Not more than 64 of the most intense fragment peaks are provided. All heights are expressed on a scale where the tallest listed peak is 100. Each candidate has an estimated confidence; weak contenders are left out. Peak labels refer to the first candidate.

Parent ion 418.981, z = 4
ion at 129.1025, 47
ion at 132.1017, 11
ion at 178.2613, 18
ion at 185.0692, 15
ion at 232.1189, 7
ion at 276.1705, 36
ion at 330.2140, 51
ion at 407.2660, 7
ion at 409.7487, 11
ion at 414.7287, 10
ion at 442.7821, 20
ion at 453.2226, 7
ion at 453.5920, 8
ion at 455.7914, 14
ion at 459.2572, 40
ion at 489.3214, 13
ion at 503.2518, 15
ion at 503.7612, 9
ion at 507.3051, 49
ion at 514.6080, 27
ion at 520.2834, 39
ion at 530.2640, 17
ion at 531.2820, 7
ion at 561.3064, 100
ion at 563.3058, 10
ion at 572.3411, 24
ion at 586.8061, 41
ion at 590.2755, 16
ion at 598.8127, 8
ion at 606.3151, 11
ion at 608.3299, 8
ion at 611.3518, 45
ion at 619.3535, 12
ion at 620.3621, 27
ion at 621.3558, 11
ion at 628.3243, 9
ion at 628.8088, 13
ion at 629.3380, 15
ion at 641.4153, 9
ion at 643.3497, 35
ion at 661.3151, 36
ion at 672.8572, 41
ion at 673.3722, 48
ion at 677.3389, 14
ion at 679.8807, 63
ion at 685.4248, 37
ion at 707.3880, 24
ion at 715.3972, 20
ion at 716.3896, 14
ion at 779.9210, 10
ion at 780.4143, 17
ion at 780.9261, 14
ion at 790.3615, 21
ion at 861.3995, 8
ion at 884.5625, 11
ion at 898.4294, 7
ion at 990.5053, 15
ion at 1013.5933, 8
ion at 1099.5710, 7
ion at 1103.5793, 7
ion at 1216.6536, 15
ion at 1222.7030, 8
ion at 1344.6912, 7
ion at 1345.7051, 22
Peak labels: {"132.1017": "y1", "677.3389": "y6", "453.2226": "z4", "590.2755": "z5", "661.3151": "z6", "790.3615": "z7", "861.3995": "z8", "608.3299": "z11^2+", "1344.6912": "z12", "672.8572": "z12^2+", "514.6080": "b14^3+", "330.2140": "c3", "459.2572": "c4", "572.3411": "c5", "685.4248": "c6", "407.2660": "c7^2+", "884.5625": "c8", "442.7821": "c8^2+", "1013.5933": "c9", "507.3051": "c9^2+", "611.3518": "c11^2+", "679.8807": "c12^2+", "453.5920": "c12^3+", "715.3972": "c13^2+", "779.9210": "c14^2+", "520.2834": "c14^3+", "990.5053": "z9+1", "1103.5793": "z10+1", "1345.7051": "z12+1", "414.7287": "precursor-17^4+"}
Best hit: KPSELLKAEAHHAEL
Chance of being right: 99%
Next best: -
Modifications: none; Molecular formula: C74H121N21O23; Share of listed intensity explained: 51%; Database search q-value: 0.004; Protein: Stromal cell-derived factor 2 (SDF2, Q99470); Location: 197-211

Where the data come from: The sample analysed here came from Homo sapiens. The study profiles HLA class I and class II (HLA-DR) ligandomes of primary acute myeloid leukemia tumor samples and two AML cell lines to look for endogenous neoantigens from recurrent shared mutations such as NPM1. Thirteen patient PBMC samples were each measured three times with complementary acquisition methods on an Orbitrap Elite, and the cell lines were measured on a Fusion Lumos. Experimental condition: clinical group: acute myeloid leukemia; extract: HLA-bound peptides (immunoprecipitation). No protease step here; the peptides were measured undigested. Precursors were fragmented using EThcD.